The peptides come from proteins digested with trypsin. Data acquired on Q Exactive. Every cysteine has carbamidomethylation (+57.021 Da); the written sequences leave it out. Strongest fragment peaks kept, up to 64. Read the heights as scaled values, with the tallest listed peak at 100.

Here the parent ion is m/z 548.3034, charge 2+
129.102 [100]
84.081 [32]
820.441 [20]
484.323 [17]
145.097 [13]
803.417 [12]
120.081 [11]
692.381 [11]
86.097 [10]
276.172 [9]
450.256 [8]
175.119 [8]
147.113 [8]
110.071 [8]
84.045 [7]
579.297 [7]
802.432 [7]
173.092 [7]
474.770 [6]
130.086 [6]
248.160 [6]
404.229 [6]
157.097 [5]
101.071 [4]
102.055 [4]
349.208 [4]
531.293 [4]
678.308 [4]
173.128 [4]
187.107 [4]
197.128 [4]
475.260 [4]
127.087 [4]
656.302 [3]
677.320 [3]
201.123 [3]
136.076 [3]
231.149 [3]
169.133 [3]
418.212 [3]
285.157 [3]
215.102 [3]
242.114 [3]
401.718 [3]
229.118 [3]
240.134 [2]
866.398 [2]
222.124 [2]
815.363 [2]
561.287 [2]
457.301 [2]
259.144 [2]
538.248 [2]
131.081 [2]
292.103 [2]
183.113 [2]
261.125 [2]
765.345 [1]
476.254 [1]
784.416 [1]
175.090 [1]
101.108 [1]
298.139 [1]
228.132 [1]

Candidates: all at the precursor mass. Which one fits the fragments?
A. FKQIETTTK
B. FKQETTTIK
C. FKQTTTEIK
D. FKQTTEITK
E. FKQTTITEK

A - FKQIETTTK. Totals of matched b and y ions: 10 for A, 7 for B, 7 for C, 8 for D and 7 for E.

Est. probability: 0.99
Ion assignments: [(84.045, "imm. E-H2O"), (84.081, "imm. K-NH3"), (86.097, "imm. L/I"), (101.071, "imm. Q"), (101.108, "imm. K"), (102.055, "imm. E"), (120.081, "imm. F"), (129.102, "y1-H2O"), (130.086, "y1-NH3"), (147.113, "y1"), (248.160, "y2"), (259.144, "b2-NH3"), (276.172, "b2"), (349.208, "y3"), (401.718, "y7-H2O(2+)"), (404.229, "b3"), (450.256, "y4"), (474.770, "y8(2+)"), (561.287, "y5-H2O"), (579.297, "y5"), (692.381, "y6"), (802.432, "y7-H2O"), (803.417, "y7-NH3"), (820.441, "y7")]